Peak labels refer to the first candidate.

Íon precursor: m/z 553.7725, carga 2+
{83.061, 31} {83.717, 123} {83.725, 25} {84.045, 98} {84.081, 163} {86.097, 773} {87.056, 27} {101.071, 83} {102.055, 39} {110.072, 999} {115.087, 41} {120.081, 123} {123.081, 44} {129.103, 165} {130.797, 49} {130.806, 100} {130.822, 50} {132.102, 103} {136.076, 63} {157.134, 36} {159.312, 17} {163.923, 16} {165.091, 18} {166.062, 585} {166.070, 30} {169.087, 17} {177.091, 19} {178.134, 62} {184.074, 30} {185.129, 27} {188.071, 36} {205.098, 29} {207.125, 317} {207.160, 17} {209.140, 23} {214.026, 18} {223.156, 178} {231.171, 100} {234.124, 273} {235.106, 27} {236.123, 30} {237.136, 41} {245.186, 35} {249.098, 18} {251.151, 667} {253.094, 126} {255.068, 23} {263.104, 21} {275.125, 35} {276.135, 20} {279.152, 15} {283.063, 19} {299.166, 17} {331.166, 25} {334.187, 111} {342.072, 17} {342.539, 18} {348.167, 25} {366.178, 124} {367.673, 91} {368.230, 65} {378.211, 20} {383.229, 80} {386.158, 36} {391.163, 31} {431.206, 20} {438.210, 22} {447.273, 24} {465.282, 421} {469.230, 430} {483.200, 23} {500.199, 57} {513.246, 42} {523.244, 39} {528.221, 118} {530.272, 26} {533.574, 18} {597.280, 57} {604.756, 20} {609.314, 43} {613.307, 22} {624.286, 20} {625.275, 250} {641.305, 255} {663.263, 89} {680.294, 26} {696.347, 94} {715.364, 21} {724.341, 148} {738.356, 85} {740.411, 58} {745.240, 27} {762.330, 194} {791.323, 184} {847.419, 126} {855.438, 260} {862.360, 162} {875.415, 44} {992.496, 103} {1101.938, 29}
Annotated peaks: {"y1 +L": 132.102, "y2 +I": 245.186, "b2 +[-17.0265]-QH": 249.098, "b3 +H": 386.158, "b4 +N": 500.199, "b5 +Y": 663.263, "b6 +Q": 791.323, "b7 +A": 862.360, "a1": 84.045, "immonium L/I": 86.097, "immonium N": 87.056, "immonium Q": 101.071, "immonium H": 110.072, "immonium Y": 136.076}
Plausible peptides:
- [-17.0265]-QHHNYQAIL | 99%
Chemical formula: C50H71N15O14
Calculated monoisotopic mass: 1105.5305 Da
Matched intensity: 27%
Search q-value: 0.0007
Protein match: Myocardin-related transcription factor A (MRTFA, Q969V6)
Residues: 281-289

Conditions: Derived from Homo sapiens. Experimental condition: material: leukemic blasts; clinical group: acute myeloid leukemia; extract: MHC class I peptides. The peptides went into the measurement without being digested by a protease. The data come from Q Exactive HF.